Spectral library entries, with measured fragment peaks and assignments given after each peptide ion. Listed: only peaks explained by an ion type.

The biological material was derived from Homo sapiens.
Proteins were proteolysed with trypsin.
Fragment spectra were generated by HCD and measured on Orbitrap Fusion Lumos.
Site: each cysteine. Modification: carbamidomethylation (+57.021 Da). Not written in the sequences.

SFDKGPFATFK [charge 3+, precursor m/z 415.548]
120.081 494 immonium F
129.102 551 y1-H2O
130.086 102 y1-NH3
147.113 189 y1
207.113 999 a2
235.108 88 b2
294.181 177 y2
302.150 68 internal GPF
395.229 159 y3
448.255 200 y8++
466.266 225 y4
505.769 167 y9++
517.240 48 b5-H2O
535.250 107 b5
579.303 72 y10++
613.334 96 y5
710.386 215 y6
749.396 76 y7-H2O
767.407 741 y7
895.504 76 y8
Probability correct: 0.99

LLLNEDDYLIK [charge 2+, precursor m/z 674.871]
129.102 126 y1-H2O
130.086 86 y1-NH3
136.075 133 immonium Y
147.112 222 y1
199.180 999 a2
227.175 821 b2
260.196 101 y2
341.218 121 internal LLN
373.282 76 y3
536.344 79 y4
651.373 58 y5
766.398 192 y6
895.441 239 y7
992.464 55 y8-NH3
1009.483 487 y8
1122.568 391 y9
Probability correct: 0.99